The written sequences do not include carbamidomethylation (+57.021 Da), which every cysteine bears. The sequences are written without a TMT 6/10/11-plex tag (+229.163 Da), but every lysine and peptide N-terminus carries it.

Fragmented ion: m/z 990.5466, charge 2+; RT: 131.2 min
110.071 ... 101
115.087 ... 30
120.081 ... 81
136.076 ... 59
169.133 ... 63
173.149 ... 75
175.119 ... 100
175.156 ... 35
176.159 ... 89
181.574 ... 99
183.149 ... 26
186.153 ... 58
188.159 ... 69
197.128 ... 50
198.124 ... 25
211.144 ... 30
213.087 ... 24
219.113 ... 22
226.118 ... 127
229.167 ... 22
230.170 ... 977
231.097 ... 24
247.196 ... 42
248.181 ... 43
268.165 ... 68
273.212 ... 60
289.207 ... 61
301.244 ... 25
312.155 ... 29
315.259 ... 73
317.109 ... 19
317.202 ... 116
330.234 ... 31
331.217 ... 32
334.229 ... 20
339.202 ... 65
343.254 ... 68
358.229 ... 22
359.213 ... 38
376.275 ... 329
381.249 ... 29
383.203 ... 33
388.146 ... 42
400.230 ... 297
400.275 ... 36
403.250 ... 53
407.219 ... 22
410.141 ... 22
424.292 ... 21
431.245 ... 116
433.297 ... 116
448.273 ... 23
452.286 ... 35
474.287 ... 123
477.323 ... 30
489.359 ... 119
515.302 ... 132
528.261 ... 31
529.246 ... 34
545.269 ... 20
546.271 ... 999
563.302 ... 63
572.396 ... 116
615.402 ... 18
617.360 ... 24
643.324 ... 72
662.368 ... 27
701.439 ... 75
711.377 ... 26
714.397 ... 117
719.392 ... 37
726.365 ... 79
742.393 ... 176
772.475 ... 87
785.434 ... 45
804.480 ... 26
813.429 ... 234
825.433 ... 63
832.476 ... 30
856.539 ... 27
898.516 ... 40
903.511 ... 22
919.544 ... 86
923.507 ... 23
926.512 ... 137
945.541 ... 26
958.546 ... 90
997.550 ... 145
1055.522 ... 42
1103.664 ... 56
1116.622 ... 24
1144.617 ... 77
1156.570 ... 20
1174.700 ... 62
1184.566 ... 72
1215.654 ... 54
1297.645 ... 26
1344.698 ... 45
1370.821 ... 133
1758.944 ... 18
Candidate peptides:
* SNDPVALAFAEM(+15.99)LK (prob. 99%)
Formula: C83[13C]8H148N18[15N]2O26S
Precursor mass error: -0.9 ppm
Explained intensity: 60%
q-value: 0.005
Protein match: Tropomodulin-2 (Tmod2, Q9JKK7)
Location: 238-251
Taxon: Mus musculus
Order taken from the database: none
Peaks accounted for: 546.271 b3, 230.170 whole tag, 376.275 y1, 813.429 b6, 742.393 b5, 997.550 b8, 926.512 b7, 1370.821 y11-64, 489.359 y2, 714.397 a5, 317.202 b1, 431.245 b2, 572.396 y3-64, 958.546 precursor-64(2+), 772.475 y5-64, 919.544 y6-64, 120.081 immonium F, 1144.617 b9, 701.439 y4-64, 643.324 b4, 268.165 int. PVA, 1174.700 y9-64, 289.207 a1, 1103.664 y8-64, 1215.654 b10, 403.250 a2, 785.434 a6, 1344.698 b11, 898.516 a7, 452.286 int. PVALA, 529.246 b3-17, 528.261 b3-18, 312.155 int. DPV, 381.249 int. PVAL, 1116.622 a9

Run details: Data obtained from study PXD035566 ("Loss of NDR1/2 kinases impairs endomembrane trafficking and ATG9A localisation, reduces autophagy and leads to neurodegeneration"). The sample was prepared from Mus musculus. Conditions of this sample: strain: C57BL/6J background; material: hippocampus; time: postnatal day 20; extract: total proteome (phospho-enrichment flow-through), high-pH reversed-phase fraction; tmt mix: 5 control and 5 Ndr1/2 double knockout hippocampi; fraction: high-pH fraction 4. The digest was prepared with trypsin. How were the spectra acquired? On Orbitrap Eclipse, using HCD.